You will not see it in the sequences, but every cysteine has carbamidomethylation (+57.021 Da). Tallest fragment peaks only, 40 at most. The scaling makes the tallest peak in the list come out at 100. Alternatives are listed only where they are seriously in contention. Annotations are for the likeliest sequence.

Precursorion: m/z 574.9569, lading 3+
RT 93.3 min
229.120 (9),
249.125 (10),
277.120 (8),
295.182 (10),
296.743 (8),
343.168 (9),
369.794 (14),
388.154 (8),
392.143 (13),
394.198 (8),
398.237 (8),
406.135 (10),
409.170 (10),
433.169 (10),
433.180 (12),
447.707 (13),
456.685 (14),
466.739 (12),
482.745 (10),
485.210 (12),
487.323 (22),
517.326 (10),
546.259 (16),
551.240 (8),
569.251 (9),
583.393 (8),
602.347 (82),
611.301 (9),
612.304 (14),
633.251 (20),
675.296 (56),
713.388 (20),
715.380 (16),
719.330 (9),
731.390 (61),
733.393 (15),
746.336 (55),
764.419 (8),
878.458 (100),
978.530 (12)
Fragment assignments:
- FED internal, 392.143
- b4, 433.180
- y4, 487.323
- b5, 546.259
- y5, 602.347
- b6-CH4SO, 611.301
- b6, 675.296
- y6-H2O, 713.388
- y6, 731.390
- b7, 746.336
- y7, 878.458
Putative peptide: ADM[+15.9949]VIEAVFEDLNLK
How sure: secure, 99%
Formula: C76H123N17O26S
Calculated mass: 1721.8546 Da
Mass error: -3.3 ppm
Matched intensity: 59%
Backbone bonds with an ion: 8 of 14
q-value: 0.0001
Residues whose order the peaks leave open: A1-V4, L12-K15

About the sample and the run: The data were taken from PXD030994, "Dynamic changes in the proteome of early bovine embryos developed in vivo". The sample originates from Bos taurus. Experimental condition: strain: Holstein (donor dams); material: pooled embryos; setting: developed in vivo; time: blastocyst. Protein digestion was performed with trypsin. MS/MS acquired on timsTOF Pro.